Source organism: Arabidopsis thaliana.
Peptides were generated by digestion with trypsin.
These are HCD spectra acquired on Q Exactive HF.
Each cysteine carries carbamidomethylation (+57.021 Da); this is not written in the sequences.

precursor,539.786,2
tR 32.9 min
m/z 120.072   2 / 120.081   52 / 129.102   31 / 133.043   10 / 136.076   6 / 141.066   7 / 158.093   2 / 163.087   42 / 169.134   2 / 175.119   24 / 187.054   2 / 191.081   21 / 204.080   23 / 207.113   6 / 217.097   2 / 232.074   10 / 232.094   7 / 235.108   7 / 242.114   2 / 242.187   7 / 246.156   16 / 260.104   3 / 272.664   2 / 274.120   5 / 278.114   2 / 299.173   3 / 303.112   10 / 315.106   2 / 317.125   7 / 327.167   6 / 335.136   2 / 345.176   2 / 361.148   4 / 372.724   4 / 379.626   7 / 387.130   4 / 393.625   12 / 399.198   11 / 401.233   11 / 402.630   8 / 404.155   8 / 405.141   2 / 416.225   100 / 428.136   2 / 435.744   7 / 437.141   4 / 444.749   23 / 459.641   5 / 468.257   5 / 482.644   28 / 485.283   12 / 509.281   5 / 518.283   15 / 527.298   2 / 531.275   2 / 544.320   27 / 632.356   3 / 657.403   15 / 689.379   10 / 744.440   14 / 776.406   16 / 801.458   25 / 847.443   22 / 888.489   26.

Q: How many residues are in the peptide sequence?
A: The peptide has 10 residues.

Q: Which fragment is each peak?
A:
416.225: y4
120.081: Imm-F
163.087: a1
544.320: y5
888.489: y9
801.458: y8
175.119: y1
444.749: y9^2
191.081: b1
657.403: y6
744.440: y7
399.198: y4-NH3
401.233: y8^2
404.155: b4-H2O
242.187: int. LK
317.125: b3-H2O
232.094: int. SGS
435.744: y9-H2O^2
372.724: y7^2
260.104: b2-H2O
335.136: b3
278.114: b2
158.093: y1-NH3
272.664: y5^2
527.298: y5-NH3
531.275: precursor-NH3^2
345.176: int. SGSL
242.114: int. PGS

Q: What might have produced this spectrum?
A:
  [Carbamyl]-FSGSLKPGSR (probable, 90%)

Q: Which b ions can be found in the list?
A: b1, b2 and b3.

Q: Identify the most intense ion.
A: Assignment for m/z 416.225: y4, i.e. the last 4 residues (PGSR), charge 1+.